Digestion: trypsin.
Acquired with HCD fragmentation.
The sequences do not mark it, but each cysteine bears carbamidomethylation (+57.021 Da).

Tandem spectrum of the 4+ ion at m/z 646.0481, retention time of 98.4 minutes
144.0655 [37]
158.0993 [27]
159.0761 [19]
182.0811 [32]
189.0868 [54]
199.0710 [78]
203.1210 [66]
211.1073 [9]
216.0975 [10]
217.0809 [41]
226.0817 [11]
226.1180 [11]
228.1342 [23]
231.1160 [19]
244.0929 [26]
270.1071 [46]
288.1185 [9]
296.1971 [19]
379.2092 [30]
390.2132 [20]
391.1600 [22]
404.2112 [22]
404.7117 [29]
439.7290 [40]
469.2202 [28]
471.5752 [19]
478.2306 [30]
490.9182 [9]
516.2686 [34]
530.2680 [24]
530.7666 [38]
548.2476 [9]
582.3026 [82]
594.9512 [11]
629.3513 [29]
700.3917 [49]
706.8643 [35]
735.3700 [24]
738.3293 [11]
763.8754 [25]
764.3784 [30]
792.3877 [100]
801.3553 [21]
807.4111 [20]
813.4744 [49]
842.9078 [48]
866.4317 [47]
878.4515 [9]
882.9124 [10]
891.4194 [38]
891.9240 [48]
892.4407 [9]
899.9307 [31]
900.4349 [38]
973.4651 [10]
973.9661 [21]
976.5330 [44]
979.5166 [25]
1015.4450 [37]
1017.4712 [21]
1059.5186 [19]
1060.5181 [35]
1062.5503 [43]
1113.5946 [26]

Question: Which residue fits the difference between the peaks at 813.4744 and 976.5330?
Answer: The interval measures 163.0586 and matches tyrosine (Y), residue mass 163.0633.

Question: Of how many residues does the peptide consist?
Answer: 25 residues long.

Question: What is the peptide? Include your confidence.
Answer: DTASSSSFNTGGGPSDHYLALHFGR
Conf.: almost certain

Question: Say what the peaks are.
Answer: 159.0761 internal AS | 189.0868 a2 | 199.0710 b2-18 | 216.0975 internal NT | 217.0809 b2 | 270.1071 b3-18 | 288.1185 b3 | 379.2092 y3 | 471.5752 y12^3+ | 516.2686 y4 | 629.3513 y5 | 700.3917 y6 | 706.8643 y12^2+ | 735.3700 y13^2+ | 763.8754 y14^2+ | 764.3784 y14^2+ 13C | 792.3877 y15^2+ | 813.4744 y7 | 842.9078 y16^2+ | 891.4194 y17-17^2+ | 891.9240 y17-17^2+ 13C | 899.9307 y17^2+ | 900.4349 y17^2+ 13C | 973.4651 y18^2+ | 973.9661 y18^2+ 13C | 976.5330 y8 | 1060.5181 y20^2+ | 1113.5946 y9

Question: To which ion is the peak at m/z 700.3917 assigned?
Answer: What appears at m/z 700.3917 is y6, namely the last 6 residues (ALHFGR), charge 1+.

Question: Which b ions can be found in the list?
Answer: b2 and b3.

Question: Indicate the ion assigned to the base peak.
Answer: It is y15^2+ at m/z 792.3877: the last 15 residues (GGGPSDHYLALHFGR), charge 2+.